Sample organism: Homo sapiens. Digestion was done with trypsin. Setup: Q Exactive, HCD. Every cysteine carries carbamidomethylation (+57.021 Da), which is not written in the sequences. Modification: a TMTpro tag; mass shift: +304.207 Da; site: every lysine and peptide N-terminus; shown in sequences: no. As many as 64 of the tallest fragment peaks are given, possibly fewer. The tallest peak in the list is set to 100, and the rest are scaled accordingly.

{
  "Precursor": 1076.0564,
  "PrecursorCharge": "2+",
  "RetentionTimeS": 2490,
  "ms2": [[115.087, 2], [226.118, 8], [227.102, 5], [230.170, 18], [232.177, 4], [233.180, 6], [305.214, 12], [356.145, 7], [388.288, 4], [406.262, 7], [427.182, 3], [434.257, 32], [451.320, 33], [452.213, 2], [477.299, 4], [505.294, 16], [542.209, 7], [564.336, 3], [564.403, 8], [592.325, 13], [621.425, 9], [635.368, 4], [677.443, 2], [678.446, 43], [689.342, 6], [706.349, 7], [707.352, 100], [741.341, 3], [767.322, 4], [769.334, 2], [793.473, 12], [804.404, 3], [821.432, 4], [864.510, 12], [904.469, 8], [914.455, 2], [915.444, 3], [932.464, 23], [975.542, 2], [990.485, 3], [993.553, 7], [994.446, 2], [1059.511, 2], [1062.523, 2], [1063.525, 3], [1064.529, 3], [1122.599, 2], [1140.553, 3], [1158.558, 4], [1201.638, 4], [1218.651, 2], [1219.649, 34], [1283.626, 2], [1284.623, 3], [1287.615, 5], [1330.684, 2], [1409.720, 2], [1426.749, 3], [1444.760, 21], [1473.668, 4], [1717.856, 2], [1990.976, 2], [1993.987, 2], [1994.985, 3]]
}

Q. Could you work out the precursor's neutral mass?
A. Take the m/z, subtract 1.00728, multiply what remains by 2, and you get 2150.098 Da.

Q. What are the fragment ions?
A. 226.118 = internal PQ; 227.102 = internal PE; 305.214 = whole tag; 356.145 = internal PEE; 406.262 = a1; 427.182 = internal PEEA; 434.257 = b1; 451.320 = y1; 452.213 = internal PQPE; 477.299 = a2; 505.294 = b2; 542.209 = internal PEEAD; 564.336 = a3; 564.403 = y2; 592.325 = b3; 621.425 = y3; 678.446 = y4; 689.342 = b4-H2O; 707.352 = b4; 793.473 = y5; 804.404 = b5; 864.510 = y6; 904.469 = a6; 914.455 = b6-H2O; 915.444 = b6-NH3; 932.464 = b6; 975.542 = y7-H2O; 993.553 = y7; 1122.599 = y8; 1140.553 = b8-H2O; 1158.558 = b8; 1201.638 = y9-H2O; 1219.649 = y9; 1330.684 = y10-NH3; 1426.749 = y11-H2O; 1444.760 = y11; 1473.668 = b11; 1717.856 = y14

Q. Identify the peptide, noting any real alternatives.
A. EASDPQPEEADGGLK (very strong)